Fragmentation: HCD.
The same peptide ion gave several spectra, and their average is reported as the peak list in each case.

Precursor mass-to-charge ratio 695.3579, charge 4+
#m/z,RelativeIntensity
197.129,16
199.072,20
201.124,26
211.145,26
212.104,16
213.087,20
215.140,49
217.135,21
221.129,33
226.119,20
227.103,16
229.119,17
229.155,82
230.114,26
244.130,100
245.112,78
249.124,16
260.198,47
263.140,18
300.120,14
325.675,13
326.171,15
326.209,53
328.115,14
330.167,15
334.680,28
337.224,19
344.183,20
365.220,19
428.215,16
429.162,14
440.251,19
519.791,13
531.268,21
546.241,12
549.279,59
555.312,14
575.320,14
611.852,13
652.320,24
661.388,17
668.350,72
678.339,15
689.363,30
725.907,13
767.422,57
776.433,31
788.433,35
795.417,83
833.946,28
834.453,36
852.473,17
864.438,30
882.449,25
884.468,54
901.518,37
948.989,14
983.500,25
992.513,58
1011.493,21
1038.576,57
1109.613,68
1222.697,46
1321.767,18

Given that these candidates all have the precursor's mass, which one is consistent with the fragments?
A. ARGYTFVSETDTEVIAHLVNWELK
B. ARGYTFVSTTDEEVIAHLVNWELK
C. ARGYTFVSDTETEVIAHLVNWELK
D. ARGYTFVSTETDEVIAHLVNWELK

Pick A, ARGYTFVSETDTEVIAHLVNWELK. Matching the b and y ions to the spectrum gives 23 for A, 20 for B, 20 for C and 21 for D.

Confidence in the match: very high
Interpreted peaks:
- y_2, 260.20
- y_4, 575.32
- y_5, 689.36
- y_6, 788.43
- y_7, 901.52
- y_8, 1038.58
- y_8²⁺, 519.79
- y_9, 1109.61
- y_9²⁺, 555.31
- y_10, 1222.70
- y_10²⁺, 611.85
- y_11, 1321.77
- y_11²⁺, 661.39
- y_12²⁺, 725.91
- y_13²⁺, 776.43
- y_14²⁺, 833.95
- y_15²⁺, 884.47
- y_16²⁺, 948.99
- y_17²⁺, 992.51
- b_5, 549.28
- b_7, 795.42
- b_8, 882.45
- b_9, 1011.49
- y_13-H2O²⁺, 767.42
- y_17-H2O²⁺, 983.50
- b_5-H2O, 531.27
- b_6-H2O, 678.34
- b_8-H2O, 864.44
- int EV-CO, 201.12
- int TF-CO, 221.13
- int EV, 229.12
- int TF, 249.12
- int TEV, 330.17
- y_14²⁺ 13C, 834.45